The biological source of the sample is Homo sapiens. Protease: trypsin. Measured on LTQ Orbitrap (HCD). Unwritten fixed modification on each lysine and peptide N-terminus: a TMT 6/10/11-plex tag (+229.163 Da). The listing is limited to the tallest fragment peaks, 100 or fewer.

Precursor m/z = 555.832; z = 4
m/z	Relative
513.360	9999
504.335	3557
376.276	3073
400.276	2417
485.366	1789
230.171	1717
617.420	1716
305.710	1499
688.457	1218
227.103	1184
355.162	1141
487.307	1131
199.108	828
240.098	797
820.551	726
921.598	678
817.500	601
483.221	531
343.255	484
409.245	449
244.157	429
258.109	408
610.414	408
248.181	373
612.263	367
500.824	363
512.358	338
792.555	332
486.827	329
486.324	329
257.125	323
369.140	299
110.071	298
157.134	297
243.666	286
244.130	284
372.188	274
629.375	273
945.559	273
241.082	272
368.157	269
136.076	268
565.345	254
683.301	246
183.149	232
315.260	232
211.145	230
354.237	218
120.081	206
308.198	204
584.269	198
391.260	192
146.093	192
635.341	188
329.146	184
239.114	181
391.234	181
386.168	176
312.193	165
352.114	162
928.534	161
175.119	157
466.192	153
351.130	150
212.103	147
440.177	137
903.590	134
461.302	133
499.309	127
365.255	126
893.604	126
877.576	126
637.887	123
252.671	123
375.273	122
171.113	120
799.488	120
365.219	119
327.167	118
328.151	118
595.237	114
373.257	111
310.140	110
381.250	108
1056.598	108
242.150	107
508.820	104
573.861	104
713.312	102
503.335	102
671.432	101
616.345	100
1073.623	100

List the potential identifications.
LGLPPLTPEQQEALQK
Match confidence: 0.99

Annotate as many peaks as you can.
y1 at 376.276, y2 at 504.335, y2²⁺ at 252.671, y3 at 617.420, y4 at 688.457, y5 at 817.500, y6 at 945.559, y7 at 1073.623, b1 at 343.255, b2 at 400.276, b3 at 513.360, b4 at 610.414, b6 at 820.551, b7 at 921.598, y2-H2O at 486.324, y2-NH3 at 487.307, y2-NH3²⁺ at 244.157, y4-NH3 at 671.432, y5-H2O at 799.488, y6-NH3 at 928.534, y7-NH3 at 1056.598, b7-H2O at 903.590, a1 at 315.260, a3 at 485.366, a6 at 792.555, a7 at 893.604, int. GL at 171.113, int. LP-CO at 183.149, int. TP at 199.108, int. LP at 211.145, int. PE at 227.103, int. EQ-H2O at 240.098, int. LQ at 242.150, int. QQ at 257.125, int. EQ at 258.109, int. LPP at 308.198, int. TPE-H2O at 310.140, int. PLT at 312.193, int. TPE at 328.151, int. QEA at 329.146, int. PEQ at 355.162, int. GLPP at 365.219, int. EQQ-H2O at 368.157, int. EQQ at 386.168, int. PPLT at 409.245, int. PEQQ at 483.221, int. PEQQE at 612.263, int. PPLTPE at 635.341, int. PEQQEA at 683.301, intact tag at 230.171

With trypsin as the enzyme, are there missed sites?
Missed cleavages: none.